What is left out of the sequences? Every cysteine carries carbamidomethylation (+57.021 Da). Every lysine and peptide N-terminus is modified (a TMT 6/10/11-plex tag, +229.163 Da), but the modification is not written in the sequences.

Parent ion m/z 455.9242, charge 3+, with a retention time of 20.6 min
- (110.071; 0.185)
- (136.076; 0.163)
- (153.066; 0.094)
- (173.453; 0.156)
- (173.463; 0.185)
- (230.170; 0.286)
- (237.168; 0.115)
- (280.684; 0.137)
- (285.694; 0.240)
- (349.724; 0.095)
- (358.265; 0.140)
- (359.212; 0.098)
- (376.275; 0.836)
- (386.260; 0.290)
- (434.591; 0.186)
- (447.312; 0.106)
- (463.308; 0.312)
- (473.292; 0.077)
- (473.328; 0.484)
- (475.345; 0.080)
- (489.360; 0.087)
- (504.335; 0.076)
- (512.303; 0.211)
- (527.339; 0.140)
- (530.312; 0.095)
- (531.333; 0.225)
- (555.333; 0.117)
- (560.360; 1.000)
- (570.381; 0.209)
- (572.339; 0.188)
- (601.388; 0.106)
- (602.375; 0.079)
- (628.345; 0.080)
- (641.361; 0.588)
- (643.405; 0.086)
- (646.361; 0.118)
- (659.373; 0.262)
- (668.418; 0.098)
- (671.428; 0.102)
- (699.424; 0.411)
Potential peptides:
  GVWSM[+15.9949]PSK (99%)
Modifications: oxidation on M5
Chemical formula: C56[13C]8H102N12[15N]2O16S
Precursor mass error: -1.5 ppm
Intensity explained: 49%
Cleavages seen: 6 of 7
Protein: Palmitoyl-protein thioesterase ABHD10, mitochondrial (ABHD10, Q9NUJ1)
Organism: Homo sapiens
Precursor neutral mass: 1364.751 Da
Order not fixed by the main ion series: G1-V2
Explained peaks: 376.275 is y1, 463.308 is y2, 560.360 is y3, 280.684 is y3(2+), 386.260 is b2, 572.339 is b3, 659.373 is b4, 641.361 is b4-H2O, 358.265 is a2, 434.591 is p-CH4SO(3+), 230.170 is intact tag

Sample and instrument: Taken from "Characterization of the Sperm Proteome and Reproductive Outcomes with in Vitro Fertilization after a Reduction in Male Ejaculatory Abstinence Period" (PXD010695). Organism(s): Homo sapiens. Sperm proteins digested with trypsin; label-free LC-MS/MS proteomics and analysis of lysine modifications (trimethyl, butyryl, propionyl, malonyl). The sample: material: sperm from semen; clinical group: normal. Enzyme: trypsin. Tandem mass spectra were obtained on Orbitrap Fusion by means of HCD fragmentation.